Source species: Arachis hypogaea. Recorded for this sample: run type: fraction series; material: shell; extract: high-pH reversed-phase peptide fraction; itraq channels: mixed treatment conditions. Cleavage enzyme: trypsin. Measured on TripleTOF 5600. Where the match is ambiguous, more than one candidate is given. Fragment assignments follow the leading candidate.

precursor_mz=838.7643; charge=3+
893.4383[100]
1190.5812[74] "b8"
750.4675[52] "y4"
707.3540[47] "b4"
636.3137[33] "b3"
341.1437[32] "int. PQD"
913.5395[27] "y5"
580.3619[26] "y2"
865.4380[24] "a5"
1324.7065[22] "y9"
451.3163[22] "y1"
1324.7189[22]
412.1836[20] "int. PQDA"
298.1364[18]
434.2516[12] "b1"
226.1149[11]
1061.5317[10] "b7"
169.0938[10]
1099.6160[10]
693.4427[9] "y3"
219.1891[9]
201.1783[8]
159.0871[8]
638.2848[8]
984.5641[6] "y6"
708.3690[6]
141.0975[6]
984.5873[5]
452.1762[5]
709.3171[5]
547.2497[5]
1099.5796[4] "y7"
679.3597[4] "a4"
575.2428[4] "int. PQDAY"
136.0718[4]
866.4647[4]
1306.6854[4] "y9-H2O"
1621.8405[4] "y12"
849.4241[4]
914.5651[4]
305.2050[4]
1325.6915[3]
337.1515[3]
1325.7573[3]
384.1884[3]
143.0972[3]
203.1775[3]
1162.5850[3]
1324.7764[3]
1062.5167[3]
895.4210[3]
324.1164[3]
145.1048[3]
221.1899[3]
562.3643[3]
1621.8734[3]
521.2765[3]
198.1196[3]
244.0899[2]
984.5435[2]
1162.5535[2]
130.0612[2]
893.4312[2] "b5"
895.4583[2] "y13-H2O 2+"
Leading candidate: (itraq8)-ESDAWPAEPQDAYGLEK(itraq8) (99%)
PTMs: an iTRAQ 8-plex tag on the N-terminus and an iTRAQ 8-plex tag on K17 | Intensity explained: 58% | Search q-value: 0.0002 | Measured neutral mass: 2513.271 Da